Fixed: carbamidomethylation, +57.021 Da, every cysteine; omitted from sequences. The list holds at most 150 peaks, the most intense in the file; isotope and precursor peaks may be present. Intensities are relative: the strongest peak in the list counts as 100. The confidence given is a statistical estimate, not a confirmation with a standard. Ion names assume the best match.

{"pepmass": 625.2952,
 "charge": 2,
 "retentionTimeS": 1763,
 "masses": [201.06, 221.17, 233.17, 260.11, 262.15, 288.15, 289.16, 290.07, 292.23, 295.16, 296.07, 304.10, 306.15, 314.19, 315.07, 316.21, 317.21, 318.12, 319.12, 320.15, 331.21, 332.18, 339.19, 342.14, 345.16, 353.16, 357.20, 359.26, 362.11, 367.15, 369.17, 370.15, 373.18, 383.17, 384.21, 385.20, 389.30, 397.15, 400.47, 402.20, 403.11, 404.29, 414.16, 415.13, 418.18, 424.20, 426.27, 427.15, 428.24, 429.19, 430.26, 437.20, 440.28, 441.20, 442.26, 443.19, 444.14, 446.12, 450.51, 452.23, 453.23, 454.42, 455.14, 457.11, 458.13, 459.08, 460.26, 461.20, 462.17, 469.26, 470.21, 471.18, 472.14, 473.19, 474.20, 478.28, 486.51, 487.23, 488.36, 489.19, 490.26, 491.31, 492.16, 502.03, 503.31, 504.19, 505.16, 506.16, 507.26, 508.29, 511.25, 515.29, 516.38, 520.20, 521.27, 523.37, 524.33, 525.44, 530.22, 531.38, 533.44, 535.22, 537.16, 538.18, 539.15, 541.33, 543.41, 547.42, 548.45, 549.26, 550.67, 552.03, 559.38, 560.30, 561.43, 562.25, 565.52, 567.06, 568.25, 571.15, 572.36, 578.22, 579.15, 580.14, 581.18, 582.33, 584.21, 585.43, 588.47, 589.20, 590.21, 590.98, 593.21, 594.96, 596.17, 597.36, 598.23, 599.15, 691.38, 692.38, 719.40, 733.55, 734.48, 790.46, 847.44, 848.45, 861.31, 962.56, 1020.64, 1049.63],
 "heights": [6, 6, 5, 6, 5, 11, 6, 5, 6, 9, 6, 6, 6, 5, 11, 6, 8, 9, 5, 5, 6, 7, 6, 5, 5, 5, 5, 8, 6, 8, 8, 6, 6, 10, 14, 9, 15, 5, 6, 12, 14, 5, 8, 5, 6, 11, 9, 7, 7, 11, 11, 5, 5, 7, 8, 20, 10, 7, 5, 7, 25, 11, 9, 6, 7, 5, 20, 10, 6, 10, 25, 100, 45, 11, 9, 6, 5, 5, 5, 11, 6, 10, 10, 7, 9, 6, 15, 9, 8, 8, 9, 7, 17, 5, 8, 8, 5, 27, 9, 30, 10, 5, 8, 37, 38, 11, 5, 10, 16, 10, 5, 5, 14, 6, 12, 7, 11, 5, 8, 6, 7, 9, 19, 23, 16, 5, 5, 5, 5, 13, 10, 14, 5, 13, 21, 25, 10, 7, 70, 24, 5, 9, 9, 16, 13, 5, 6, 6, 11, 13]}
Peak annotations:
m/z 389.30: y3 +TIR
m/z 531.38: y5 +AA
m/z 691.38: y6 +C
m/z 790.46: y7 +V
m/z 847.44: y8 +G
m/z 1049.63: y10 +SD
m/z 525.44: y10²⁺
m/z 201.06: b2 +AE
m/z 403.11: b4 +SD
m/z 559.38: b6 +GV
m/z 719.40: b7 +C
m/z 861.31: b9 +AA
m/z 260.11: a3
m/z 288.15: b3 or y2
m/z 442.26: b5-H2O or y4-H2O
m/z 460.26: b5 or y4
m/z 404.29: b4 isotope
m/z 560.30: b6 isotope
m/z 692.38: y6 isotope
m/z 848.45: y8 isotope
Assignment: AESDGVCAATIR (prob. 99%)
Modified residues: only the fixed ones | Calculated monoisotopic mass: 1248.5769 Da | Mass error: -0.8 ppm | Intensity explained: 19% | Bonds covered: 6 of 11 | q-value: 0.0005 | Source protein: Uncharacterized protein (TCDM_02804, V5BKV3) | Residues: 318-329 | Species: Trypanosoma cruzi | Observed mass: 1248.576 Da

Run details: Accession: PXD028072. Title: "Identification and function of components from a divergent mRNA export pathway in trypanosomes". Sample from Trypanosoma cruzi Dm28c. Digested with trypsin. The measurements were made on LTQ Orbitrap XL ETD. Fragments were measured at unit resolution, so match them within 0.5 m/z.